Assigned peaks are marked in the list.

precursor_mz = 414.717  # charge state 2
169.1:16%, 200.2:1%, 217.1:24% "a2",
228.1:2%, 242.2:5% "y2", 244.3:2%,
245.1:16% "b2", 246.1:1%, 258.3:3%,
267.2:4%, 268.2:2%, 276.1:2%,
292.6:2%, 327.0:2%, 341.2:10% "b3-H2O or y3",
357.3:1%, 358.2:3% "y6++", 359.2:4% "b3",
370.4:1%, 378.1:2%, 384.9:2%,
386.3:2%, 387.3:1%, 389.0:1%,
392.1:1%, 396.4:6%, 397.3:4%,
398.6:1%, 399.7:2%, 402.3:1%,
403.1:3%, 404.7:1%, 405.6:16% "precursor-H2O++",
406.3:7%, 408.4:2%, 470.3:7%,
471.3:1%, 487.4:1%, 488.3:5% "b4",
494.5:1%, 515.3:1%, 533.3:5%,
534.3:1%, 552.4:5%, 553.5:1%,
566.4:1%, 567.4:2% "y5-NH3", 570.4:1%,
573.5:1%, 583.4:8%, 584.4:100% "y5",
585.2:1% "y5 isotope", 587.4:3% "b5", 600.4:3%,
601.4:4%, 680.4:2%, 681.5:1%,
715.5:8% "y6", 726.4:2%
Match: LMNEVGR(+10) (confidence 99%)
Monoisotopic mass: 827.4199 Da
Share of listed intensity explained: 61%
Cleavages seen: 5 of 6
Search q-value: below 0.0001
Protein match: Xanthine phosphoribosyltransferase (xpt, A6QE68)
Residues: 34-40

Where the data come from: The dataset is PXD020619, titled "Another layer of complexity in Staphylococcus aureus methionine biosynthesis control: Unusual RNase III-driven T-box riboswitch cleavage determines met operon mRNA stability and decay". Taxonomy: Staphylococcus aureus subsp. aureus str. Newman. Proteolysis: trypsin. Which fragmentation method? CID. Fragment m/z values are accurate only to about 0.5.